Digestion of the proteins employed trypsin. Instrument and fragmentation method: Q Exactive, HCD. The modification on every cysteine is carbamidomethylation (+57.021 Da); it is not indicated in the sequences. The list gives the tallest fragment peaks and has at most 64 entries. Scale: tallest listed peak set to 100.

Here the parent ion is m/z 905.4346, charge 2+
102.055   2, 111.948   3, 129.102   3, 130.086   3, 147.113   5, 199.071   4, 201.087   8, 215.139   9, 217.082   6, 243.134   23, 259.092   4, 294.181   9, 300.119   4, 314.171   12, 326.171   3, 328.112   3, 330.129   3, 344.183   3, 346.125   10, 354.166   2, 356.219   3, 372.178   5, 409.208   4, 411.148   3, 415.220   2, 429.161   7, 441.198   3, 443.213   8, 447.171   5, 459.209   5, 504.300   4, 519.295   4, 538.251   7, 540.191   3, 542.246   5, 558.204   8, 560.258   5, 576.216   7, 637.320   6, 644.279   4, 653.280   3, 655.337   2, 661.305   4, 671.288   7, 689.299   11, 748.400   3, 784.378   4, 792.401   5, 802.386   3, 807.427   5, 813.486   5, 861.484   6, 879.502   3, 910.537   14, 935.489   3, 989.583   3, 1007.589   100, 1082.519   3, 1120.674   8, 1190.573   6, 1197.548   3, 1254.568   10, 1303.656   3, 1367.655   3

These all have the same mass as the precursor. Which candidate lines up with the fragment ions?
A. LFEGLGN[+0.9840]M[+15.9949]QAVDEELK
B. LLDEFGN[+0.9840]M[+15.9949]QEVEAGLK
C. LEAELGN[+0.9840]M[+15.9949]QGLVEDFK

C
Count the b and y ions that match: 1 for A, 1 for B and 14 for C.

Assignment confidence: very high
Assignments: 102.06 -> imm(E) | 129.10 -> y1-18 | 130.09 -> y1-17 | 147.11 -> y1 | 215.14 -> a2 | 243.13 -> b2 | 294.18 -> y2 | 314.17 -> b3 | 330.13 -> internal EAE | 409.21 -> y3 | 415.22 -> a4 | 443.21 -> b4 | 538.25 -> y4 | 637.32 -> y5 | 807.43 -> y7 | 935.49 -> y8 | 1082.52 -> y9 | 1190.57 -> y11-64 | 1197.55 -> y10 | 1254.57 -> y11 | 1303.66 -> y12-64 | 1367.66 -> y12